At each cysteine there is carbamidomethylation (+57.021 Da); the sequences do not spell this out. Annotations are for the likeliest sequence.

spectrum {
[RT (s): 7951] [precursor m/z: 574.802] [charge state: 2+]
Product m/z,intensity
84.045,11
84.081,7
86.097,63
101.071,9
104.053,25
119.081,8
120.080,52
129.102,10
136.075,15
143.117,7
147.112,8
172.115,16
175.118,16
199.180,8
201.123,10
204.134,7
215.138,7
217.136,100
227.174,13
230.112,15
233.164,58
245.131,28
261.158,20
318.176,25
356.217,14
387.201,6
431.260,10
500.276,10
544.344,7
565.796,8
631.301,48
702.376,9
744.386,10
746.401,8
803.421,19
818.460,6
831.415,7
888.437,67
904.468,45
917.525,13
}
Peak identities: 175.118 [y1 +R] | 631.301 [y5] | 744.386 [y6 +L] | 831.415 [y7 +S] | 888.437 [y8 +G] | 261.158 [b2 +FL] | 318.176 [b3 +G] | 387.201 [b4-H2O] | 233.164 [a2] | 565.796 [precursor-H2O²⁺] | 201.123 [int SL] | 84.045 [immonium E-H2O] | 86.097 [immonium L/I] | 120.080 [immonium F]
Leading candidate: FLGSLPTEER
Estimated probability: 0.99
Modifications: none
Monoisotopic mass: 1147.5873 Da
Explained intensity: 49%
Bond coverage: 5 of 9
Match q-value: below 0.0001
Observed mass: 1147.589 Da
Order taken from the database: F1-L2, P6-E9

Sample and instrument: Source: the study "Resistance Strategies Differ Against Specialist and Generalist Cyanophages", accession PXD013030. Conditions of this sample: organism: Synechococcus; treatment: cyanophage infection. Enzyme used for proteolysis: trypsin. MS2 spectra: HCD, acquired on Q Exactive.